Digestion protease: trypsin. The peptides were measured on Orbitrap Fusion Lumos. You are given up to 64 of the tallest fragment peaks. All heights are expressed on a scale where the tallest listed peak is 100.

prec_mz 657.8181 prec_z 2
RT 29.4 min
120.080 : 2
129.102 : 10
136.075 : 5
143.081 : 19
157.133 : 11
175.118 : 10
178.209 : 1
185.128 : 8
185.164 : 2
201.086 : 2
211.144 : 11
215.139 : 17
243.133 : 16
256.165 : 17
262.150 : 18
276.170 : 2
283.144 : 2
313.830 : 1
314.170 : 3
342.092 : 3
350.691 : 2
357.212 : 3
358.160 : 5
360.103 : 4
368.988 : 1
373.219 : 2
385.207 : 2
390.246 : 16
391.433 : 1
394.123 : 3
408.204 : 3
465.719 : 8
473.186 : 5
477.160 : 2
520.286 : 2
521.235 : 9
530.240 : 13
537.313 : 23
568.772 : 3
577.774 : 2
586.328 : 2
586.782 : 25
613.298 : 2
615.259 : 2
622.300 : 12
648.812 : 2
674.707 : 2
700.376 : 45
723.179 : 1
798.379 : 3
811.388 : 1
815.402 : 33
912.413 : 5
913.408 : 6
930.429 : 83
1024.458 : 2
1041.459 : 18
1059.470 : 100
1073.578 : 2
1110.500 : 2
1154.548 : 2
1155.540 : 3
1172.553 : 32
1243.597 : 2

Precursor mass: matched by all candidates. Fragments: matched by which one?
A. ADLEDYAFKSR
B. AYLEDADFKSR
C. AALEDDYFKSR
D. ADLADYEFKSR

C. Number of matched b and y ions: 6 for A, 6 for B, 20 for C and 6 for D.

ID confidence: secure
Marked peaks:
120.080	imm(F)
136.075	imm(Y)
143.081	b2
157.133	AL-CO internal
175.118	y1
185.128	AL internal
215.139	LE-CO internal
243.133	LE internal
256.165	b3
262.150	y2
276.170	FK internal
314.170	ALE internal
342.092	EDD-H2O internal
350.691	y5^2
357.212	a4
358.160	LED internal
360.103	EDD internal
373.219	y3-NH3
385.207	b4
390.246	y3
394.123	DDY internal
408.204	y6^2
465.719	y7^2
473.186	LEDD internal
520.286	y4-NH3
521.235	y8-H2O^2
530.240	y8^2
537.313	y4
577.774	y9-H2O^2
586.782	y9^2
613.298	y10-H2O^2
615.259	b6
622.300	y10^2
648.812	precursor-H2O^2
700.376	y5
798.379	y6-NH3
815.402	y6
912.413	y7-H2O
913.408	y7-NH3
930.429	y7
1041.459	y8-H2O
1059.470	y8
1154.548	y9-H2O
1172.553	y9
1243.597	y10